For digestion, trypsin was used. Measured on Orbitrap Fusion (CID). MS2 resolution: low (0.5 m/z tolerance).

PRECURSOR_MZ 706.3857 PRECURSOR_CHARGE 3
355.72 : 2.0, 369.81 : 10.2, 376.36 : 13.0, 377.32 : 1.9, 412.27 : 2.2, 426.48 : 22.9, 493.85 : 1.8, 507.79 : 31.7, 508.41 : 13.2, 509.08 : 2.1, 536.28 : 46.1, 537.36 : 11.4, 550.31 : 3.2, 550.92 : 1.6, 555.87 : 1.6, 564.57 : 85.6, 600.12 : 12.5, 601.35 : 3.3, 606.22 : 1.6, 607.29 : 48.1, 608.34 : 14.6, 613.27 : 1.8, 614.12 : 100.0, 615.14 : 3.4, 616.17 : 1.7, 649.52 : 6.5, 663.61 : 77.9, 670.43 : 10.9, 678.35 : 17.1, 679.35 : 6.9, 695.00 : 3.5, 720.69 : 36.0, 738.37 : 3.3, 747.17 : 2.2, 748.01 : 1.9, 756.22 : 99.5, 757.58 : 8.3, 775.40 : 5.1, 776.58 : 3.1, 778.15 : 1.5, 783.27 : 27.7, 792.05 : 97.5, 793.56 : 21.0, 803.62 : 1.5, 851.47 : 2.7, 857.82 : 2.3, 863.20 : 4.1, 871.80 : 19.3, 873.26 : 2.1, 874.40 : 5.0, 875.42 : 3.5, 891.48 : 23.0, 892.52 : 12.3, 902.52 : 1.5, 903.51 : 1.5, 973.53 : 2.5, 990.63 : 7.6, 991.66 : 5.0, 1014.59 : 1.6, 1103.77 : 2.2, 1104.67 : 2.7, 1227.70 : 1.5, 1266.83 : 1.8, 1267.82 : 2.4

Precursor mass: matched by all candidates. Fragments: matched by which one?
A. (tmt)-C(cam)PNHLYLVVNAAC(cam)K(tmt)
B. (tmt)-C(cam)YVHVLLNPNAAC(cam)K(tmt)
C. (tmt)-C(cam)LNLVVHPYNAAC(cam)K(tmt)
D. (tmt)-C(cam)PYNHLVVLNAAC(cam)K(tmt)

A. Number of matched b and y ions: 22 for A, 11 for B, 9 for C and 12 for D.

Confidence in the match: near certain, 99%
Ions assigned: 376.36 y1 +K(tmt), 536.28 y2 +C(cam), 607.29 y3 +A, 678.35 y4 +A, 891.48 y6 +VN, 990.63 y7 +V, 1103.77 y8 +L, 738.37 b4, 369.81 b4 2+, 851.47 b5 +L, 426.48 b5 2+, 507.79 b6 2+ +Y, 564.57 b7 2+ +L, 614.12 b8 2+ +V, 663.61 b9 2+ +V, 720.69 b10 2+ +N, 756.22 b11 2+ +A, 871.80 b13 2+ +AC(cam), 775.40 y5-NH3, 874.40 y6-NH3, 973.53 y7-NH3, 377.32 y1 isotope, 537.36 y2 isotope, 608.34 y3 isotope, 679.35 y4 isotope, 776.58 y5-NH3 isotope, 875.42 y6-NH3 isotope, 892.52 y6 isotope, 991.66 y7 isotope